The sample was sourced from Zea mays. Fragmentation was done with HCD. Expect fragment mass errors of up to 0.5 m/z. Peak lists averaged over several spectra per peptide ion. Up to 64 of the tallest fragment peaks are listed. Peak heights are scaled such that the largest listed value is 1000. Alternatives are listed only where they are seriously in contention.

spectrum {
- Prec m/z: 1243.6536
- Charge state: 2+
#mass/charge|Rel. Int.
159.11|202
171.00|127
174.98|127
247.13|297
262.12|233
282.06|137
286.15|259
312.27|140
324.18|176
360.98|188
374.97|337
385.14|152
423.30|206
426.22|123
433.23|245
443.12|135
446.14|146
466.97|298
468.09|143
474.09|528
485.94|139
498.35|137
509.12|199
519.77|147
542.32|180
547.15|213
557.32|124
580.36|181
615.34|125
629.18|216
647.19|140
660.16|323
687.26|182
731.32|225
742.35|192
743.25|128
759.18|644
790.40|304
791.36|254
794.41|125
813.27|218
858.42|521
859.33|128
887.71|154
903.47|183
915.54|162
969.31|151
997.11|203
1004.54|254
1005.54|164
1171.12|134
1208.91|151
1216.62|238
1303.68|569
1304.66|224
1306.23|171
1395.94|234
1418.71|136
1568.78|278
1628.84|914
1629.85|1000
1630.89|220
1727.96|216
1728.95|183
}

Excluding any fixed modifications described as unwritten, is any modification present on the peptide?
Yes. Modification list: oxidation on M4.

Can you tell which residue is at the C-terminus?
Arginine, R.

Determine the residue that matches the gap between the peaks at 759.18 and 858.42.
A residue mass of 99.07, that of valine (V), matches the observed gap of 99.24.

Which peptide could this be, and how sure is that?
VWVM[Oxidation]NIVPIDSPDTLPIIYER (near certain, 99%)

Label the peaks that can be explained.
imm W 159.11, y1 174.98, b2 286.15, b3 385.14, y4 580.36, b5-NH3 629.18, a6 731.32, b6-NH3 742.35, b6 759.18, y6 790.40, b7 858.42, b7 iso1 859.33, y7 903.47, y8 1004.54, y8 iso1 1005.54, y10 1216.62, y11 1303.68, y11 iso1 1304.66, y12 1418.71, y14 1628.84, y14 iso1 1629.85, y15 1727.96, y15 iso1 1728.95

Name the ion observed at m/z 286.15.
You are looking at b2 at m/z 286.15, which corresponds to the first 2 residues (VW), charge 1+.

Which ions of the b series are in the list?
b2, b3, b6 and b7.